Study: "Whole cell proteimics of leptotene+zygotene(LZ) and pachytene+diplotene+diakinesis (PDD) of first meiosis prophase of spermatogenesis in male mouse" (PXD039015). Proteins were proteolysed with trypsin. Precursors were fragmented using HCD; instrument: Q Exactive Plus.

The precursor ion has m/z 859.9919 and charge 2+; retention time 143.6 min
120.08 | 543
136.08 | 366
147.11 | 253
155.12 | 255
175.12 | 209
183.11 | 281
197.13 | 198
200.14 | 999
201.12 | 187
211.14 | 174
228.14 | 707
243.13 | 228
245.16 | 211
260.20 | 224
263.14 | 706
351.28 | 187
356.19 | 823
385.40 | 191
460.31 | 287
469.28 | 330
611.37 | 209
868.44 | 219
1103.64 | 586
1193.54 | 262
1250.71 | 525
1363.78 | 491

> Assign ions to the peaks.
147.11: y1 +K, 260.20: y2 +L, 460.31: y4 +SI, 1103.64: y10, 1250.71: y11 +F, 1363.78: y12 +L, 228.14: b2 +NI, 356.19: b3 +Q, 469.28: b4 +L, 200.14: a2, 183.11: internal IS-H2O, 201.12: internal IS, 120.08: Imm-F

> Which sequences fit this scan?
NIQLFNTSDLISILK [very strong, 99%]

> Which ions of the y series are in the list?
y1, y2, y4, y10, y11 and y12.